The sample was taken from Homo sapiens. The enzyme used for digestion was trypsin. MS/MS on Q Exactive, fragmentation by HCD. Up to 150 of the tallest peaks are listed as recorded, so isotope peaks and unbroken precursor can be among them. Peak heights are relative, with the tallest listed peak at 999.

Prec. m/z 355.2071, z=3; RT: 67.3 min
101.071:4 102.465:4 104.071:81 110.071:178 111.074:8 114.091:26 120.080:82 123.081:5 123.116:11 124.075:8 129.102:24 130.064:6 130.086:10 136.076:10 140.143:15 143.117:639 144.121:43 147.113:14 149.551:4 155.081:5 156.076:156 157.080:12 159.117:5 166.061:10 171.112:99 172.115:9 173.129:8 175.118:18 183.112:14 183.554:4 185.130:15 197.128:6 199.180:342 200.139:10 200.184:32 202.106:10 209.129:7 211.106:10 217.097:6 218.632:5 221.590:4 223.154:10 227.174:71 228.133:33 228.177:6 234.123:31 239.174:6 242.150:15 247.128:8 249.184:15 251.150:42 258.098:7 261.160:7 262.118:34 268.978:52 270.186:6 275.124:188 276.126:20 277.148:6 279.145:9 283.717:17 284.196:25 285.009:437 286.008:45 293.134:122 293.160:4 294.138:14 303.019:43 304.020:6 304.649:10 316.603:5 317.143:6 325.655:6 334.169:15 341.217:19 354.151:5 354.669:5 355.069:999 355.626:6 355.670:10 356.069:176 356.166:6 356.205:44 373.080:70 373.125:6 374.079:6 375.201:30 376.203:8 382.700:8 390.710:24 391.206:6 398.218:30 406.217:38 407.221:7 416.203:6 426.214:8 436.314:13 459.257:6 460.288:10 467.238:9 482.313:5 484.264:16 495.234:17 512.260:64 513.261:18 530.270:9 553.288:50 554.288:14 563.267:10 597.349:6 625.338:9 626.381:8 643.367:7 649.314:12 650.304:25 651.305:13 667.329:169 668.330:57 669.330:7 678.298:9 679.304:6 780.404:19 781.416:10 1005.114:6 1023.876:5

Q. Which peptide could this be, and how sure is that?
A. GLLINFIHH [99%]

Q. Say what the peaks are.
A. 156.08 = y1, 293.13 = y2, 406.22 = y3, 553.29 = y4, 277.15 = y4 2+, 667.33 = y5, 334.17 = y5 2+, 390.71 = y6 2+, 171.11 = b2, 284.20 = b3, 275.12 = y2-H2O, 650.30 = y5-NH3, 325.66 = y5-NH3 2+, 143.12 = a2, 199.18 = internal LL-CO, 200.14 = internal IN-CO, 223.15 = internal IH-CO, 227.17 = internal LL, 228.13 = internal IN, 234.12 = internal NF-CO, 251.15 = internal IH, 261.16 = internal FI, 262.12 = internal NF, 341.22 = internal LIN, 375.20 = internal INF, 398.22 = internal FIH, 512.26 = internal NFIH, 110.07 = Imm-H, 120.08 = Imm-F, 111.07 = Imm-H 13C, 144.12 = a2 13C, 157.08 = y1 13C, 172.12 = b2 13C, 200.18 = internal LL-CO 13C, 228.18 = internal LL 13C, 276.13 = y2-H2O 13C, 294.14 = y2 13C, 376.20 = internal INF 13C, 407.22 = y3 13C, 513.26 = internal NFIH 13C, 554.29 = y4 13C, 651.31 = y5-NH3 13C, 668.33 = y5 13C, 669.33 = y5 13C2